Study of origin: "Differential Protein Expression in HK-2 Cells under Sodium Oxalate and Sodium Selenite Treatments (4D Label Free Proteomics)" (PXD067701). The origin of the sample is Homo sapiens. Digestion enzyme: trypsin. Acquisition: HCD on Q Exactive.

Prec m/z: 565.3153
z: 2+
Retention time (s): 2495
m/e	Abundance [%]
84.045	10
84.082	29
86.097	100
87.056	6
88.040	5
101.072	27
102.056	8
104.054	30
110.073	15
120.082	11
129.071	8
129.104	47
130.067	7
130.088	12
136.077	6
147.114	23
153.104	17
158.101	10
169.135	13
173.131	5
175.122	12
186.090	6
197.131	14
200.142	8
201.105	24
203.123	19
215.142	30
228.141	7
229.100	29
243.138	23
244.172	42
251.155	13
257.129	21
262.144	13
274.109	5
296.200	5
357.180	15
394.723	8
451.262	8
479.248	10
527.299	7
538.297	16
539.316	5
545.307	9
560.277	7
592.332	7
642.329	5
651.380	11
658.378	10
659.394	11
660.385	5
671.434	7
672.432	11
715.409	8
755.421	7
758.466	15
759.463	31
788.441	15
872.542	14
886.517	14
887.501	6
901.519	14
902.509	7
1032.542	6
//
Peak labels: 147.114 [y1] | 262.144 [y2] | 538.297 [y4] | 651.380 [y5] | 788.441 [y6] | 394.723 [y6^2] | 901.519 [y7] | 451.262 [y7^2] | 1032.542 [y8] | 229.100 [b2] | 479.248 [b4] | 592.332 [b5] | 129.104 [y1-18] | 130.088 [y1-17] | 201.105 [a2] | 527.299 [internal IHIY] | 84.082 [imm. K-17] | 86.097 [imm. L/I] | 88.040 [imm. D] | 104.054 [imm. M] | 110.073 [imm. H] | 136.077 [imm. Y]
Call: PMIHIYLDK (confidence 99%)
Modifications: none | Elemental formula: C53H84N12O13S | Calculated mass: 1128.6002 Da | Precursor mass error: +14.1 ppm | Protein: RNA-binding protein EWS (EWSR1, Q01844) | Protein positions: 396-404 | Protein's organism: Homo sapiens | Observed mass: 1128.616 Da